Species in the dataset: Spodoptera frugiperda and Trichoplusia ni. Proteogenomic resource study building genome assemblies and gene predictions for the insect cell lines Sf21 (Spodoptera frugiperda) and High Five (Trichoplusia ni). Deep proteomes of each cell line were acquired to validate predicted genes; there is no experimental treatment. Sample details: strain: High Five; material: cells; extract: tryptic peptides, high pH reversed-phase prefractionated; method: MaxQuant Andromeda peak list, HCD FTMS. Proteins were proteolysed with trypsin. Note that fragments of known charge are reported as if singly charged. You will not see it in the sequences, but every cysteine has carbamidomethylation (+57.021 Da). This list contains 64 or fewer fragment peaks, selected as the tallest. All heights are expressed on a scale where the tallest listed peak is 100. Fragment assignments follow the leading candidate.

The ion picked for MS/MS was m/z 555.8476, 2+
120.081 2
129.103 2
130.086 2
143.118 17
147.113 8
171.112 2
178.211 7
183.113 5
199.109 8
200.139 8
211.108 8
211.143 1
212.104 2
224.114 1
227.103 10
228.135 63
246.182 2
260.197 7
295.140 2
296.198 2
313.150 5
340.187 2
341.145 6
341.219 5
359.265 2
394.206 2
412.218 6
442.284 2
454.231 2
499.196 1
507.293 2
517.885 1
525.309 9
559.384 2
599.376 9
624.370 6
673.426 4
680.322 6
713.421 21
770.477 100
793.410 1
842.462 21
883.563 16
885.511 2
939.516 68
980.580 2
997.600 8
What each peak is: 147.113 [y_1], 246.182 [y_2], 359.265 [y_3], 559.384 [y_5], 673.426 [y_6], 770.477 [y_7], 883.563 [y_8], 442.284 [y_8^2], 997.600 [y_9], 228.135 [b_2], 341.219 [b_3], 129.103 [y_1-H2O], 130.086 [y_1-NH3], 980.580 [y_9-NH3], 211.108 [b_2-NH3], 200.139 [a_2], 211.143 [LP internal], 212.104 [PN internal], 295.140 [PNT-H2O internal], 313.150 [PNT internal], 412.218 [PNTV internal], 624.370 [PNTVLV internal]
Call: LNLPNTVLVK
Assignment confidence: 0.99
Elemental formula: C51H91N13O14; Residues whose order the peaks leave open: T6-V7